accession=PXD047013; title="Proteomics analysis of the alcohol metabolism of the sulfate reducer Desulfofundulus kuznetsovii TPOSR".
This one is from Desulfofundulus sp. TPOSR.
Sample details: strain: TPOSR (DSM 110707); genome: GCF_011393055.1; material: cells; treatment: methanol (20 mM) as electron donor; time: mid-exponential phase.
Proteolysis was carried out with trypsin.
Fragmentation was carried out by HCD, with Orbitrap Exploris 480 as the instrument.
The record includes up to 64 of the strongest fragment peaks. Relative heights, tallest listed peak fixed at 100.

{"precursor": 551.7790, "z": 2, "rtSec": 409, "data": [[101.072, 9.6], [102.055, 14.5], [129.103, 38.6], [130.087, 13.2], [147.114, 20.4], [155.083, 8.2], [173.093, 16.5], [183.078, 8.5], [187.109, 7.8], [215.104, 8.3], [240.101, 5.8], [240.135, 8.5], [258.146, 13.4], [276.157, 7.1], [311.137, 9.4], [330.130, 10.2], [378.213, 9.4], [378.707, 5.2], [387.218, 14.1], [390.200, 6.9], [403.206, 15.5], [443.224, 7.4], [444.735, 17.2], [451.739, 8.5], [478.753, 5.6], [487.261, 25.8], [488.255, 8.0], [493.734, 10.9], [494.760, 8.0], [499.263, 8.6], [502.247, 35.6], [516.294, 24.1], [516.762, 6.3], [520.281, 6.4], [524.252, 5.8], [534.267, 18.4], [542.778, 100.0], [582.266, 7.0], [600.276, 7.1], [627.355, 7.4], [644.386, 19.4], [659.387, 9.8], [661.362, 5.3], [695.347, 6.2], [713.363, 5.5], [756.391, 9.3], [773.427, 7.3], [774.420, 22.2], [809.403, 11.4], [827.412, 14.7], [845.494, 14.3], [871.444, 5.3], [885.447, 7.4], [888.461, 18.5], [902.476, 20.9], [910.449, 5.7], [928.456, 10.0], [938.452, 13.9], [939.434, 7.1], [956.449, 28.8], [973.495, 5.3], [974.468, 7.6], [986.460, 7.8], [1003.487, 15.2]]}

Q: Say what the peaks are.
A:
- 147.114: y(1) +K
- 276.157: y(2) +E
- 390.200: y(3) +N
- 659.387: y(5) +RL
- 774.420: y(6) +D
- 902.476: y(7) +Q
- 451.739: y(7)^2
- 487.261: y(8)^2 +A
- 600.276: b(5)
- 713.363: b(6) +L
- 827.412: b(7) +N
- 956.449: b(8) +E
- 129.103: y(1)-18
- 130.087: y(1)-17
- 258.146: y(2)-18
- 378.707: y(6)-18^2
- 885.447: y(7)-17
- 443.224: y(7)-17^2
- 183.078: b(2)-18
- 311.137: b(3)-18
- 582.266: b(5)-18
- 695.347: b(6)-18
- 809.403: b(7)-18
- 939.434: b(8)-17
- 102.055: a(1)
- 173.093: a(2)
- 928.456: a(8)
- 542.778: precursor-18^2
- 499.263: int(DRLN)
- 101.072: Imm-Q

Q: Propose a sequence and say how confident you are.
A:
  EAQDRLNEK [0.99]

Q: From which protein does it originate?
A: protein-glutamate O-methyltransferase (SAMN02745219_01561, A0A1M6FV83, Desulfofundulus thermosubterraneus), residues 209 to 217.

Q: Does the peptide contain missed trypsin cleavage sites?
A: 1, located after R5.

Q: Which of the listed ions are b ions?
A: b5, b6, b7 and b8.

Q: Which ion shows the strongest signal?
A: Ion precursor-18^2 is the peak at m/z 542.778: the whole peptide after loss of water.